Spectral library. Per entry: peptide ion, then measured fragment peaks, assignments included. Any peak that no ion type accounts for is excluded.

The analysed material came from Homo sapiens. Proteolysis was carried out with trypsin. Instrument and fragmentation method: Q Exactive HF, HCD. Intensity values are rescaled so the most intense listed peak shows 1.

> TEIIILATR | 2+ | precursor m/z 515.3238
175.120|0.11 = y(1)
199.182|0.17 = internal II-CO
203.104|0.53 = a(2)
213.088|0.03 = b(2)-H2O
227.177|0.17 = internal II
231.099|0.79 = b(2)
340.263|0.04 = internal III
344.183|0.26 = b(3)
347.206|0.13 = y(3)
457.268|0.04 = b(4)
460.289|0.37 = y(4)
573.376|0.86 = y(5)
686.460|1.00 = y(6)
799.544|0.87 = y(7)
How sure: 0.99

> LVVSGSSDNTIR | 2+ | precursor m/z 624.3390
175.120|0.14 = y(1)
185.166|0.70 = a(2)
187.109|0.04 = internal VS
213.161|0.51 = b(2)
215.139|0.04 = internal TI
312.229|0.05 = b(3)
503.293|0.08 = y(4)
792.386|0.07 = y(7)
849.409|0.41 = y(8)
936.444|1.00 = y(9)
1035.515|0.80 = y(10)
How sure: 0.99

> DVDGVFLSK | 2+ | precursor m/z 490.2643
120.082|0.07 = immonium F
129.103|0.04 = y(1)-H2O
187.109|1.00 = a(2)
215.104|0.10 = b(2)
234.148|0.08 = y(2)
272.126|0.11 = internal VDG
347.230|0.11 = y(3)
419.196|0.06 = internal DGVF
494.303|0.08 = y(4)
650.393|0.19 = y(6)
765.414|0.40 = y(7)
How sure: 0.99